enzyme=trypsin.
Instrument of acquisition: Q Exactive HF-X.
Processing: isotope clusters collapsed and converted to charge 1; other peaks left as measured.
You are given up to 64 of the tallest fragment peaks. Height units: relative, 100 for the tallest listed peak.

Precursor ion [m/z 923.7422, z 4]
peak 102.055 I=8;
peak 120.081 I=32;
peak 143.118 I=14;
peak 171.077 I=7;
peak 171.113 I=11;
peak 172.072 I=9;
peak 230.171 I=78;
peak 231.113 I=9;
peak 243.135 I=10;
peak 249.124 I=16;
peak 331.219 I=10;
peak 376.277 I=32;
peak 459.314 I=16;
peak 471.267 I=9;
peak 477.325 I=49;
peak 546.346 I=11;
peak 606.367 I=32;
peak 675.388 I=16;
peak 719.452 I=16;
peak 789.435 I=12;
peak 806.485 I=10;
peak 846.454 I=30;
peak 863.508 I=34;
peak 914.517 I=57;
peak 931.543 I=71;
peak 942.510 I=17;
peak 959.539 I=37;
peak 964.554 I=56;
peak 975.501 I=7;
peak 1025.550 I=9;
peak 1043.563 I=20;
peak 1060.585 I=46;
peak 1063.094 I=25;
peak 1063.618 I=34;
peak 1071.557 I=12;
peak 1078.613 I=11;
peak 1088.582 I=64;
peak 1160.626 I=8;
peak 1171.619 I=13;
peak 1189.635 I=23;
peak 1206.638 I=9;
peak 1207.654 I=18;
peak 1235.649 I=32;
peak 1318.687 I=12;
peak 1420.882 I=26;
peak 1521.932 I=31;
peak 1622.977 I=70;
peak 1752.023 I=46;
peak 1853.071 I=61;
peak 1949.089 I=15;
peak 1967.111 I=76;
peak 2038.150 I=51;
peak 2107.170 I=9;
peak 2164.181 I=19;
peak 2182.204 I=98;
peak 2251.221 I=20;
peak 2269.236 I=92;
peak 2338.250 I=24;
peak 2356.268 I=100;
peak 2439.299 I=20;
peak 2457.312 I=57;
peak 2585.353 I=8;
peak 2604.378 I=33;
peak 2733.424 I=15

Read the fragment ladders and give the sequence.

Taking the precursor at m/z 923.7422 with its charge of 4+, we get a neutral mass of 3690.940 Da.

y series read C-terminus first; origin at water plus a proton (19.018):
y1 376.277: +357.259 = K(+229.16)
y2 477.325: +101.048 = T
y3 606.367: +129.042 = E
y4 719.452: +113.085 = L/I
y5 806.485: +87.033 = S
y6 863.508: +57.023 = G
y7 964.554: +101.046 = T
y8 1063.618: +99.064 = V
y9 1420.882: +357.264 = K(+229.16)
y10 1521.932: +101.050 = T
y11 1622.977: +101.045 = T
y12 1752.023: +129.046 = E
y13 1853.071: +101.048 = T
y14 1967.111: +114.040 = N
y15 2038.150: +71.039 = A
y17 2182.204: +144.054 = tentatively G + S, order unknown
y18 2269.236: +87.032 = S
y19 2356.268: +87.032 = S
y20 2457.312: +101.044 = T
y21 2604.378: +147.066 = F
y22 2733.424: +129.046 = E
Delta (MH+ - last y): 958.52 = a gap, left open

From a start of one proton (1.007), the b ions read from the N-terminal end:
b2 459.314: +458.307 = tentatively K(+229.16) + T, order unknown
b3 546.346: +87.032 = S
b4 675.388: +129.042 = E
b5 789.435: +114.047 = N
b6 846.454: +57.019 = G
b7 959.539: +113.085 = L/I
b8 1088.582: +129.043 = E
b9 1235.649: +147.067 = F

Partial sequence: [458.307]SENGLEFTSS[144.054]ANTETTK(tmt)VTGSLETK(tmt). I and L are not distinguished.

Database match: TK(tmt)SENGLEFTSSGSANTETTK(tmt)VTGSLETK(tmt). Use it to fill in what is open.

- TK(tmt): calculated 458.306, observed 458.307
- GS: calculated 144.053, observed 144.054
Total: 3690.941 Da calculated, 3690.940 Da from the precursor.

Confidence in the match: 99%
Marked peaks: 2356.268: y19; 2182.204: y17; 2269.236: y18; 230.171: tag ion; 1967.111: y14; 931.543: a7; 1622.977: y11; 1088.582: b8; 1853.071: y13; 2457.312: y20; 964.554: y7; 2038.150: y15; 477.325: y2; 1752.023: y12; 1060.585: a8; 959.539: b7; 1063.618: y8; 863.508: y6; 2604.378: y21; 376.277: y1; 606.367: y3; 1235.649: b9; 120.081: Imm-F; 1521.932: y10; 846.454: b6; 1420.882: y9; 1063.094: y16++; 2338.250: y19-H2O; 2439.299: y20-H2O; 2251.221: y18-H2O; 2164.181: y17-H2O; 1207.654: a9; 942.510: b7-NH3; 675.388: b4; 459.314: b2; 249.124: internal FT; 719.452: y4; 1949.089: y14-H2O; 2733.424: y22; 143.118: internal GL-CO; 789.435: b5; 1318.687: b10-H2O; 1071.557: b8-NH3; 171.113: internal GL; 546.346: b3; 243.135: internal LE; 806.485: y5; 471.267: b7-H2O++; 2107.170: y16-H2O; 231.113: internal FT-H2O; 172.072: internal NG; 102.055: Imm-E